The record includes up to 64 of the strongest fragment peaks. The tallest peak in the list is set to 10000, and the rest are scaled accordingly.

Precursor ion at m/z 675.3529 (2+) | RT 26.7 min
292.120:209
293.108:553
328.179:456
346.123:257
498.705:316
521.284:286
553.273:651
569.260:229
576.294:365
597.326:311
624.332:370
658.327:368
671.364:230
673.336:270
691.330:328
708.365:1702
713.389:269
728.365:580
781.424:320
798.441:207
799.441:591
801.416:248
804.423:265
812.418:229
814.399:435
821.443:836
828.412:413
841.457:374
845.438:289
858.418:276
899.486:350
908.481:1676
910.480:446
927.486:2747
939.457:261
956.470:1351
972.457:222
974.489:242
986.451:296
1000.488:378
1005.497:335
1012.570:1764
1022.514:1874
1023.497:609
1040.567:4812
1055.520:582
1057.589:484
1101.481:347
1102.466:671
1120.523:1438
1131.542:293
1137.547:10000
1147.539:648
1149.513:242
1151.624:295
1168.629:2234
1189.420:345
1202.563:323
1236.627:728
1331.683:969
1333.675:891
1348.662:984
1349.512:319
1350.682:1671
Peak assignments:
- 1137.547: y9
- 1040.567: b9
- 927.486: b8
- 1168.629: b10
- 1022.514: y8
- 1012.570: a9
- 708.365: y5
- 908.481: y7
- 1120.523: y9-NH3
- 821.443: y6
- 1236.627: y10
- 293.108: y2-NH3
- 328.179: b3
- 624.332: b6-H2O
- 576.294: b10-NH3²⁺
- 899.486: a8
- 1005.497: y8-NH3
- 691.330: y5-NH3
- 781.424: b7-NH3
- 804.423: y6-NH3
- 798.441: b7
Assignment: LVDNSIRELQY
Reliability: 99%
Modifications: none
Chemical formula: C59H96N16O20
Calculated monoisotopic mass: 1348.6987 Da
Precursor mass error: -5.5 ppm
Bond coverage: 10 of 10
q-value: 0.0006
Protein match: Caspase recruitment domain-containing protein 8 (CARD8, Q9Y2G2)
Protein positions: 43-53
Stretches of unproven order: none

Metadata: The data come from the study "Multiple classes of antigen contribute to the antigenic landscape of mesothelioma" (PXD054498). In terms of species, the sample is from Homo sapiens. Recorded for this sample: material: pleural effusion cells; clinical group: epithelioid malignant pleural mesothelioma; extract: HLA class I peptides (W6/32 immunoprecipitation). Enzyme: none (no digestion step). Instrument used: Bruker Daltonics timsTOF series.